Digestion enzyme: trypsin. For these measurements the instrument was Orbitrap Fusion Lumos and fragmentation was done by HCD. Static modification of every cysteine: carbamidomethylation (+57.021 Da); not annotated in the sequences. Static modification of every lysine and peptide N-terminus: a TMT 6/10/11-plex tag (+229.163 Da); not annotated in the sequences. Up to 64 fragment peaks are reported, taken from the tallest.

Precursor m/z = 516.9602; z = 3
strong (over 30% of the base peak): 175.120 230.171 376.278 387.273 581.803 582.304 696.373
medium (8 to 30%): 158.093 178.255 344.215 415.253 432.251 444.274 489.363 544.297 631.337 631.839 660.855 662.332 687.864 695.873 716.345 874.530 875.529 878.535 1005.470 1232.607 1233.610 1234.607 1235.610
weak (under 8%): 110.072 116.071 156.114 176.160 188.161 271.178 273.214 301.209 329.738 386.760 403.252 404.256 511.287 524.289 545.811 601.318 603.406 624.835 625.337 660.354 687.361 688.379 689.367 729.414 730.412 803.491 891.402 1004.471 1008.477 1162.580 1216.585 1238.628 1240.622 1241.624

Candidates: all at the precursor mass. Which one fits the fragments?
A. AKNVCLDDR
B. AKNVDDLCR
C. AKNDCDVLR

Answer: C
A count of matched b and y ions gives 7 for A, 7 for B and 12 for C.

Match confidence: very strong, 99%
Peak annotations: 175.120 = y1+ | 387.273 = y3+ | 662.332 = y5+ | 891.402 = y7+ | 624.835 = y8++ | 301.209 = b1+ | 329.738 = b2++ | 386.760 = b3++ | 444.274 = b4++ | 524.289 = b5++ | 581.803 = b6++ | 631.337 = b7++ | 158.093 = y1-NH3+ | 271.178 = y2-NH3+ | 273.214 = a1+ | 511.287 = parent-NH3+++ | 230.171 = whole tag | 582.304 = b6++ iso1 | 625.337 = y8++ iso1